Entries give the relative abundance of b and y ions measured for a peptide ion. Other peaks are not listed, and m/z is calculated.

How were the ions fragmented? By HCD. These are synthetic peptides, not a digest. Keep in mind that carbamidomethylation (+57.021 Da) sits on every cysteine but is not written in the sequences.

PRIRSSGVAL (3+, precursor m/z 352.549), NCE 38
132.102; 85 <y(1)> / 203.139; 15 <y(2)> / 254.161; 16 <b(2)> /
262.177; 11 <b(4)^2> / 305.693; 5 <b(5)^2> / 349.209; 13 <b(6)^2> /
367.245; 3 <b(3)> / 377.720; 100 <b(7)^2> / 427.254; 21 <b(8)^2> /
462.772; 2 <b(9)^2> / 523.346; 1 <b(4)> / 610.378; 1 <b(5)> /
697.410; 3 <b(6)> / 754.432; 22 <b(7)> / 853.500; 6 <b(8)>

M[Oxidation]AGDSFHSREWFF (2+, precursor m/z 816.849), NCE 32
166.086; 22 <y(1)> / 219.080; 50 <b(2)> / 276.101; 9 <b(3)> /
313.155; 35 <y(2)> / 391.128; 31 <b(4)> / 478.160; 11 <b(5)> /
499.234; 3 <y(3)> / 503.214; 4 <b(9)^2> / 504.738; 15 <y(7)^2> /
567.735; 55 <b(10)^2> / 578.272; 4 <y(8)^2> / 621.788; 13 <y(9)^2> /
660.775; 55 <b(11)^2> / 679.302; 10 <y(10)^2> / 707.812; 27 <y(11)^2> /
734.309; 49 <b(12)^2> / 743.331; 27 <y(12)^2> / 762.288; 18 <b(7)> /
784.378; 24 <y(5)> / 871.410; 100 <y(6)> / 1005.421; 5 <b(9)> /
1008.469; 95 <y(7)> / 1134.463; 18 <b(10)> / 1155.537; 31 <y(8)> /
1242.569; 43 <y(9)> / 1320.543; 9 <b(11)> / 1357.596; 12 <y(10)> /
1414.617; 36 <y(11)>

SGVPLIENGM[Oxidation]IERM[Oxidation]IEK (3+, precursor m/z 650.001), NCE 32
145.061; 10 <b(2)> / 147.113; 44 <y(1)> / 244.129; 25 <b(3)> /
276.155; 14 <y(2)> / 341.182; 2 <b(4)> / 389.239; 7 <y(3)> /
454.266; 5 <b(5)> / 536.275; 6 <y(4)> / 569.783; 5 <y(9)^2> /
626.805; 17 <y(10)^2> / 691.326; 40 <y(11)^2> / 706.864; 4 <b(13)^2> /
747.868; 100 <y(12)^2> / 804.410; 45 <y(13)^2> / 836.923; 3 <b(15)^2> /
852.937; 72 <y(14)^2> / 902.471; 2 <y(15)^2> / 934.503; 6 <y(7)> /
1081.538; 3 <y(8)> / 1138.559; 4 <y(9)> / 1252.602; 5 <y(10)> /
1381.645; 4 <y(11)>

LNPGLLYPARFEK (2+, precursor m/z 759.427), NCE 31
147.113; 4 <y(1)> / 228.134; 16 <b(2)> / 276.155; 1 <y(2)> /
374.211; 1 <y(6)^2> / 382.208; 7 <b(4)> / 423.224; 1 <y(3)> /
455.743; 1 <y(7)^2> / 495.293; 7 <b(5)> / 512.285; 1 <y(8)^2> /
568.827; 3 <y(9)^2> / 579.325; 1 <y(4)> / 597.338; 5 <y(10)^2> /
608.377; 4 <b(6)> / 645.864; 100 <y(11)^2> / 650.362; 2 <y(5)> /
686.375; 1 <b(12)^2> / 702.885; 6 <y(12)^2> / 747.415; 64 <y(6)> /
771.440; 2 <b(7)> / 868.493; 1 <b(8)> / 910.478; 52 <y(7)> /
1023.562; 35 <y(8)> / 1095.631; 1 <b(10)> / 1136.646; 8 <y(9)> /
1193.668; 10 <y(10)> / 1290.720; 25 <y(11)> / 1371.742; 1 <b(12)>

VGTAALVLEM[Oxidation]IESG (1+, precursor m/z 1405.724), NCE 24
400.219; 2 <b(5)> / 513.303; 19 <b(6)> / 552.233; 3 <y(5)> /
612.372; 43 <b(7)> / 681.276; 4 <y(6)> / 725.456; 37 <b(8)> /
794.360; 28 <y(7)> / 854.498; 37 <b(9)> / 893.428; 16 <y(8)> /
1001.534; 76 <b(10)> / 1006.513; 9 <y(9)> / 1077.550; 4 <y(10)> /
1114.618; 100 <b(11)> / 1148.587; 2 <y(11)> / 1243.660; 75 <b(12)> /
1330.692; 40 <b(13)>

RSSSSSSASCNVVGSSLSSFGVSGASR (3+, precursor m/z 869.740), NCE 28
175.119; 6 <y(1)> / 262.151; 7 <y(2)> / 375.672; 2 <b(8)^2> /
390.210; 20 <y(4)> / 390.704; 2 <y(8)^2> / 419.188; 9 <b(9)^2> /
477.242; 43 <y(5)> / 505.237; 4 <b(5)> / 556.225; 24 <b(11)^2> /
576.310; 10 <y(6)> / 592.269; 12 <b(6)> / 605.759; 100 <b(12)^2> /
621.310; 3 <y(13)^2> / 633.331; 57 <y(7)> / 655.294; 19 <b(13)^2> /
679.301; 6 <b(7)> / 683.804; 11 <b(14)^2> / 699.355; 6 <y(15)^2> /
727.320; 6 <b(15)^2> / 750.338; 25 <b(8)> / 780.400; 33 <y(8)> /
827.378; 3 <b(17)^2> / 837.370; 15 <b(9)> / 867.432; 41 <y(9)> /
870.894; 15 <b(18)^2> / 929.442; 4 <y(19)^2> / 954.464; 86 <y(10)> /
997.400; 10 <b(10)> / 1016.455; 4 <b(21)^2> / 1067.548; 21 <y(11)> /
1111.443; 27 <b(11)> / 1154.580; 13 <y(12)> / 1182.540; 9 <y(25)^2> /
1210.512; 33 <b(12)> / 1241.612; 13 <y(13)> / 1298.634; 51 <y(14)> /
1309.580; 21 <b(13)> / 1366.602; 6 <b(14)> / 1397.702; 30 <y(15)>

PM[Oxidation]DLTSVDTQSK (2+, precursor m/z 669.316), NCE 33
147.113; 17 <y(1)> / 234.145; 53 <y(2)> / 245.095; 82 <b(2)> /
360.122; 83 <b(3)> / 362.203; 16 <y(3)> / 463.251; 65 <y(4)> /
473.206; 37 <b(4)> / 574.254; 13 <b(5)> / 578.278; 43 <y(5)> /
620.790; 6 <y(11)^2> / 661.286; 11 <b(6)> / 677.346; 22 <y(6)> /
760.355; 13 <b(7)> / 764.378; 63 <y(7)> / 865.426; 100 <y(8)> /
875.382; 18 <b(8)> / 978.510; 32 <y(9)> / 1093.537; 75 <y(10)> /
1240.573; 19 <y(11)>

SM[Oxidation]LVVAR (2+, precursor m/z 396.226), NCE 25
175.119; 6 <y(1)> / 235.075; 33 <b(2)> / 246.156; 5 <y(2)> /
279.192; 1 <y(5)^2> / 345.224; 23 <y(3)> / 348.159; 13 <b(3)> /
352.710; 4 <y(6)^2> / 444.293; 42 <y(4)> / 447.227; 2 <b(4)> /
546.296; 1 <b(5)> / 557.377; 100 <y(5)> / 704.412; 1 <y(6)>

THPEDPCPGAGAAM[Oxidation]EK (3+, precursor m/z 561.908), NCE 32
147.113; 10 <y(1)> / 239.114; 26 <b(2)> / 339.148; 20 <b(6)^2> /
419.163; 7 <b(7)^2> / 423.191; 11 <y(3)> / 424.203; 100 <y(9)^2> /
465.209; 8 <b(4)> / 494.228; 12 <y(4)> / 496.201; 6 <b(9)^2> /
565.265; 6 <y(5)> / 580.236; 73 <b(5)> / 622.286; 43 <y(6)> /
677.289; 23 <b(6)> / 693.324; 24 <y(7)> / 723.305; 7 <y(14)^2> /
750.345; 33 <y(8)> / 837.320; 58 <b(7)> / 847.398; 70 <y(9)>

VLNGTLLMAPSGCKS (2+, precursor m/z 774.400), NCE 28
213.160; 23 <b(2)> / 234.145; 6 <y(2)> / 327.203; 8 <b(3)> /
384.224; 3 <b(4)> / 394.175; 4 <y(3)> / 451.197; 6 <y(4)> /
485.272; 7 <b(5)> / 532.267; 6 <y(10)^2> / 538.229; 5 <y(5)> /
598.356; 4 <b(6)> / 635.282; 100 <y(6)> / 706.319; 54 <y(7)> /
837.359; 52 <y(8)> / 950.443; 54 <y(9)> / 1063.527; 30 <y(10)> /
1164.575; 10 <y(11)> / 1221.597; 18 <y(12)> / 1335.640; 22 <y(13)>